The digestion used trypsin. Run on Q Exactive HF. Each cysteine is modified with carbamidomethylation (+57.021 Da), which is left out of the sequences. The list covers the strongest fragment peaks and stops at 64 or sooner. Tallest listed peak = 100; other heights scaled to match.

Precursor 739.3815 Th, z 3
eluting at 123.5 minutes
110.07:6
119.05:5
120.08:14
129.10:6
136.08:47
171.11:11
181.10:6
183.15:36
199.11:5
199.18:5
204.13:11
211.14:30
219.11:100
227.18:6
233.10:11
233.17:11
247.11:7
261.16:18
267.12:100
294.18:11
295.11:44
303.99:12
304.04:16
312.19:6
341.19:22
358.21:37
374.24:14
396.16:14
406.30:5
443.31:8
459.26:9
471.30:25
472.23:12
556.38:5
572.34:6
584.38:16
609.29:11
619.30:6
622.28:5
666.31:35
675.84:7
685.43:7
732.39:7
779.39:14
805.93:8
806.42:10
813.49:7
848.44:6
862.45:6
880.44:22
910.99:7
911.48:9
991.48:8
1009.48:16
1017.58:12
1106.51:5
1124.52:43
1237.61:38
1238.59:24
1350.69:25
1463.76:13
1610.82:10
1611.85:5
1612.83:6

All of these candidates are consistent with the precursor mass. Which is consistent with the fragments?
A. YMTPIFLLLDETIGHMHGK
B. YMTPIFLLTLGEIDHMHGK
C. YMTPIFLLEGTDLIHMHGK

The peptide is YMTPIFLLLDETIGHMHGK (A).

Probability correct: 99%
What each peak is: 110.07 -> H immonium; 120.08 -> F immonium; 129.10 -> y(1)-H2O; 136.08 -> Y immonium; 171.11 -> int IG; 181.10 -> int TP-H2O; 183.15 -> int PI-CO; 199.11 -> int TP; 199.18 -> int LL-CO; 204.13 -> y(2); 211.14 -> int PI; 227.18 -> int LL; 233.10 -> int MT; 233.17 -> int IF-CO; 261.16 -> int IF; 267.12 -> a(2); 294.18 -> int TPI-H2O; 295.11 -> b(2); 312.19 -> int TPI; 341.19 -> y(3); 358.21 -> int PIF; 374.24 -> int IFL; 396.16 -> b(3); 459.26 -> int TPIF; 471.30 -> int PIFL; 472.23 -> y(4); 584.38 -> int PIFLL; 609.29 -> y(5); 619.30 -> y(11)^2+; 666.31 -> y(6); 675.84 -> y(12)^2+; 732.39 -> y(13)^2+; 779.39 -> y(7); 805.93 -> y(14)^2+; 848.44 -> b(7)-H2O; 862.45 -> y(15)^2+; 880.44 -> y(8); 910.99 -> y(16)^2+; 991.48 -> y(9)-H2O; 1009.48 -> y(9); 1106.51 -> y(10)-H2O; 1124.52 -> y(10); 1237.61 -> y(11); 1350.69 -> y(12); 1463.76 -> y(13); 1610.82 -> y(14)